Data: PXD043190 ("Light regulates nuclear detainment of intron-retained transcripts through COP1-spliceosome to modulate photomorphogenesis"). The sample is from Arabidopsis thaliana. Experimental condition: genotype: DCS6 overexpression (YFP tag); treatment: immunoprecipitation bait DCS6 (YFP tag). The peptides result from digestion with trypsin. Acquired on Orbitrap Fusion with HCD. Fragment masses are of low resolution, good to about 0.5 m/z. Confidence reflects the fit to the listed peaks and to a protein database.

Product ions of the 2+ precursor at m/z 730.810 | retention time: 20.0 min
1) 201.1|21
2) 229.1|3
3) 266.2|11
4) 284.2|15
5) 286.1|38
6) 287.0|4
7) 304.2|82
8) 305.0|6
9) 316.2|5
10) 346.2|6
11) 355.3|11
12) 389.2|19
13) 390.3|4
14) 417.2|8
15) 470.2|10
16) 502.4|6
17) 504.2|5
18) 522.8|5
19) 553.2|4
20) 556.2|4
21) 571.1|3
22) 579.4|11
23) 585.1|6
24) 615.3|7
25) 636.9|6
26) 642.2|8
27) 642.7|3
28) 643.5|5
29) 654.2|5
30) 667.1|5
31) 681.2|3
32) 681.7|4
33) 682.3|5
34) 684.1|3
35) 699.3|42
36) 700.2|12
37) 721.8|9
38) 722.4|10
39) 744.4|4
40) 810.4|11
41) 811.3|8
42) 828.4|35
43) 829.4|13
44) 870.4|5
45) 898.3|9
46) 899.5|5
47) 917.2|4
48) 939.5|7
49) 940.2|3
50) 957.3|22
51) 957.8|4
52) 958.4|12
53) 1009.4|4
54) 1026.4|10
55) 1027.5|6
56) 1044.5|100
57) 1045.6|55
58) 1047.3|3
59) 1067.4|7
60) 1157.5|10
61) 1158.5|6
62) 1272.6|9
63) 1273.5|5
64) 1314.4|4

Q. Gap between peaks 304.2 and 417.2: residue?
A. The residue matching the gap of 113.0 is leucine or isoleucine (L/I), residue mass 113.1.

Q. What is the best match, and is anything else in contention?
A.
1) TSDISEEGGDDAHK 99%

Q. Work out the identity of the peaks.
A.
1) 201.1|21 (unassigned)
2) 229.1|3 (unassigned)
3) 266.2|11 (y2-18)
4) 284.2|15 (y2)
5) 286.1|38 (b3-18)
6) 287.0|4 (unassigned)
7) 304.2|82 (b3)
8) 305.0|6 (unassigned)
9) 316.2|5 (unassigned)
10) 346.2|6 (unassigned)
11) 355.3|11 (y3)
12) 389.2|19 (a4)
13) 390.3|4 (unassigned)
14) 417.2|8 (b4)
15) 470.2|10 (y4)
16) 502.4|6 (unassigned)
17) 504.2|5 (b5)
18) 522.8|5 (y10(2+))
19) 553.2|4 (unassigned)
20) 556.2|4 (unassigned)
21) 571.1|3 (unassigned)
22) 579.4|11 (y11(2+))
23) 585.1|6 (y5)
24) 615.3|7 (b6-18)
25) 636.9|6 (y12(2+))
26) 642.2|8 (y6)
27) 642.7|3 (unassigned)
28) 643.5|5 (unassigned)
29) 654.2|5 (unassigned)
30) 667.1|5 (unassigned)
31) 681.2|3 (unassigned)
32) 681.7|4 (unassigned)
33) 682.3|5 (y7-17)
34) 684.1|3 (unassigned)
35) 699.3|42 (y7)
36) 700.2|12 (y7 M+1)
37) 721.8|9 (precursor-18(2+))
38) 722.4|10 (unassigned)
39) 744.4|4 (b7-18)
40) 810.4|11 (y8-18)
41) 811.3|8 (unassigned)
42) 828.4|35 (y8)
43) 829.4|13 (y8 M+1)
44) 870.4|5 (unassigned)
45) 898.3|9 (unassigned)
46) 899.5|5 (unassigned)
47) 917.2|4 (unassigned)
48) 939.5|7 (y9-18)
49) 940.2|3 (unassigned)
50) 957.3|22 (y9)
51) 957.8|4 (unassigned)
52) 958.4|12 (unassigned)
53) 1009.4|4 (unassigned)
54) 1026.4|10 (y10-18)
55) 1027.5|6 (y10-18 M+1)
56) 1044.5|100 (y10)
57) 1045.6|55 (y10 M+1)
58) 1047.3|3 (unassigned)
59) 1067.4|7 (unassigned)
60) 1157.5|10 (y11)
61) 1158.5|6 (y11 M+1)
62) 1272.6|9 (y12)
63) 1273.5|5 (y12 M+1)
64) 1314.4|4 (b13)

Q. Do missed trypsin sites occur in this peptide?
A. No missed cleavages.

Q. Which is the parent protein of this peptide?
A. 14-3-3-like protein GF14 mu (GRF9, Q96299), residues 235 to 248 (not unique: other genes encoding it, 1).

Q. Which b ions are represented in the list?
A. b3, b4, b5 and b13.

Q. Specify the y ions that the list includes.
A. y2, y3, y4, y5, y6, y7, y8, y9, y10, y11 and y12.